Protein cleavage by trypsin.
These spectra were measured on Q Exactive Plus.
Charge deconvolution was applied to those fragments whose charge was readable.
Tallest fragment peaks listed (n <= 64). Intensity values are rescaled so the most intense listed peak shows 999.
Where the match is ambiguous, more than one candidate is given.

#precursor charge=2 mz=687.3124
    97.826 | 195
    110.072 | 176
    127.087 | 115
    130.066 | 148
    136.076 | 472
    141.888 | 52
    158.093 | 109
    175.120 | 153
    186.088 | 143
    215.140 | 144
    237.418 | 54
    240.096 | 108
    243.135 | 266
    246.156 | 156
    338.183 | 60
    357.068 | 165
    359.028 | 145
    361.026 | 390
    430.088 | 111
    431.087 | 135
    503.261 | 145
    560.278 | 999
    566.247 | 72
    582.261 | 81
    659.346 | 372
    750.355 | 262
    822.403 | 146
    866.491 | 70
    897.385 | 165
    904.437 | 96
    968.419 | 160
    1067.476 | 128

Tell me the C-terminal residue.
Arginine, i.e. R.

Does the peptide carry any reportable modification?
Yes. Modification(s): oxidation on M5 and carbamidomethylation on C9.

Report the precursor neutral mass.
M = (m/z − 1.00728) × 2 = 1372.610 Da.

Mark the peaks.
* 175.12 = y1 +R
* 750.36 = y6
* 897.39 = y7 +M(ox)
* 968.42 = y8 +A
* 566.25 = y9^2 +Y
* 243.14 = b2 +LE
* 158.09 = y1-NH3
* 215.14 = a2
* 136.08 = imm Y

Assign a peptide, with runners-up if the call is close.
  LEYAM(ox)SLNC(cam)TR	0.99

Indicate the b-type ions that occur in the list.
b2.